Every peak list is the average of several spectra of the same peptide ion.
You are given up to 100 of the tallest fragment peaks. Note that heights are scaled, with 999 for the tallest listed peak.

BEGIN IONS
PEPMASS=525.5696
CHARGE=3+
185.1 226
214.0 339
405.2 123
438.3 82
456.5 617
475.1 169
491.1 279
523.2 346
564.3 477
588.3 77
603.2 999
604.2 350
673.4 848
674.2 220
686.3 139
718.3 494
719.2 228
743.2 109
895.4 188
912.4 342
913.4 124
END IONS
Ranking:
  GDGGYGRPPN(deam)GAQDGR (highly likely)
Mods: deamidation on N10 | Molecular formula: C63H95N23O25 | Monoisotopic mass: 1573.6869 Da | Explained intensity: 71% | Bond coverage: 5 of 15 | Protein: Single-stranded DNA-binding protein WHY1, chloroplastic (WHY1, B2LXS7) | Position in protein: 70-85 | Species: Zea mays | Order not shown by the fragments: G1-G3, G4-R7, G11-A12, Q13-R16
Fragment assignments: 214.0 (y2-H2O), 456.5 (y9++), 475.1 (y4), 603.2 (y6), 604.2 (y6 M+1), 673.4 (y13++), 718.3 (y7), 719.2 (y7 M+1), 743.2 (b8-NH3), 895.4 (y9-NH3), 912.4 (y9), 913.4 (y9 M+1)

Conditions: Taxonomy: Zea mays. The spectra were recorded with HCD fragmentation. Fragments were measured at unit resolution, so match them within 0.5 m/z.